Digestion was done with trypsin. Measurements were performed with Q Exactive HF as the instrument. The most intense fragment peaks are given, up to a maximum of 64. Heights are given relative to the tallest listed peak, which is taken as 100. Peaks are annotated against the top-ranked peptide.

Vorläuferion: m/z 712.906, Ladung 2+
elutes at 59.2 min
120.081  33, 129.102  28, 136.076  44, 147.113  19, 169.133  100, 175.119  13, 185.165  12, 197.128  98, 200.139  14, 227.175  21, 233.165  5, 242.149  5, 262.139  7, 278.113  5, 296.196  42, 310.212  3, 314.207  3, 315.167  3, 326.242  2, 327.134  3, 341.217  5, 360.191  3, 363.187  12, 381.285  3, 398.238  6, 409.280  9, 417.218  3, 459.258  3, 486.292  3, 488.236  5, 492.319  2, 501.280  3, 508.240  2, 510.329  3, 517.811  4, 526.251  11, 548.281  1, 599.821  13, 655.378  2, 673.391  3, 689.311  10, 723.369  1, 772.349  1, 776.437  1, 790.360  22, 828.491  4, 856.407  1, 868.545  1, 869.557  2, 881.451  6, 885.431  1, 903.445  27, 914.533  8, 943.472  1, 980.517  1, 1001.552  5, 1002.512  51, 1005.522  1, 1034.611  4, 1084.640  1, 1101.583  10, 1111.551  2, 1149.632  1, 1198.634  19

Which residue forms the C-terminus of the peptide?
K = lysine.

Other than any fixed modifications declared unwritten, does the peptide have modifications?
Negative.

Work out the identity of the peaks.
y1 +K 147.113, y2 +D 262.139, y3 +T 363.187, y4 +Y 526.251, y5 +Y 689.311, y6 +T 790.360, y7 +I 903.445, y8 +V 1002.512, y9 +V 1101.583, y10 +P 1198.634, y10(2+) 599.821, b2 +II 227.175, y1-H2O 129.102, y4-H2O 508.240, y6-H2O 772.349, y7-H2O 885.431, int PVV 296.196, int IPV 310.212, int VIT 314.207, int IPVV 409.280, int PVVIT 510.329, int PVVITY 673.391, immonium Y 136.076

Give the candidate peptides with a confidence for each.
IIPVVITYYTDK
Probability: 0.99
Close rivals: none close